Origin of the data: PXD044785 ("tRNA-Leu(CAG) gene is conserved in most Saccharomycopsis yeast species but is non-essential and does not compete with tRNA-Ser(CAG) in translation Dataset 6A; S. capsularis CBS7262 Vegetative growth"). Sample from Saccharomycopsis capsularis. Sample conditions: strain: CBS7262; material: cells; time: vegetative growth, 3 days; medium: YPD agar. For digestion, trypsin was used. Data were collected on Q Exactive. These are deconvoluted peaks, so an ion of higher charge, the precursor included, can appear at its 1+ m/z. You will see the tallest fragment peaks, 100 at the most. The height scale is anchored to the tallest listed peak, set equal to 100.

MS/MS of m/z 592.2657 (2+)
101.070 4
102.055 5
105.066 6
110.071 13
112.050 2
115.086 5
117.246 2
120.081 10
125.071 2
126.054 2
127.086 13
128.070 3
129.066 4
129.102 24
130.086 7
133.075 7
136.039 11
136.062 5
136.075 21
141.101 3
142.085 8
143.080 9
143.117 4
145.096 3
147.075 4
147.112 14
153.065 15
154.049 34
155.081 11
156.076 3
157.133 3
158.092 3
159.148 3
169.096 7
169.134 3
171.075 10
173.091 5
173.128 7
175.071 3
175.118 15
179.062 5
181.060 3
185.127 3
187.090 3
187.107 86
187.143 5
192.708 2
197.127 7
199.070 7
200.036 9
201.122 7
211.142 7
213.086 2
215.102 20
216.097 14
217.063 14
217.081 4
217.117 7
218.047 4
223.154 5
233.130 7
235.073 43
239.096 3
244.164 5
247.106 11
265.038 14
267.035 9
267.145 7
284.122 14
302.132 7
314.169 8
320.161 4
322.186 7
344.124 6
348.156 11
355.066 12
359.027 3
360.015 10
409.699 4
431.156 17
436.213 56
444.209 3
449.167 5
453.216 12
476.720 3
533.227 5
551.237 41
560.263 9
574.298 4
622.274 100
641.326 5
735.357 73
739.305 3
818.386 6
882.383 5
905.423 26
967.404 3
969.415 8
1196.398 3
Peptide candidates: {"DVSM[Oxidation]IADSSSR": "99%"}
PTMs: oxidation on M4; Elemental formula: C45H78N14O21S; Monoisotopic mass: 1182.5187 Da; Mass error: -1.5 ppm; Explained intensity: 52%; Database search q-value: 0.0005; Neutral mass: 1182.517 Da
Peak annotations:
175.118: y1
436.213: y4
551.237: y5
622.274: y6
735.357: y7
882.383: y8
969.415: y9
215.102: b2
302.132: b3
449.167: b4
158.092: y1-NH3
533.227: y5-H2O
905.423: y9-CH4SO
284.122: b3-H2O
431.156: b4-H2O
187.107: a2
560.263: precursor-CH4SO 2+
147.075: int(SS-CO)
157.133: int(IA-CO)
175.071: int(SS)
185.127: int(IA)
217.063: int(SM[Oxidation]-H2O)
235.073: int(SM[Oxidation])
348.156: int(SM[Oxidation]I)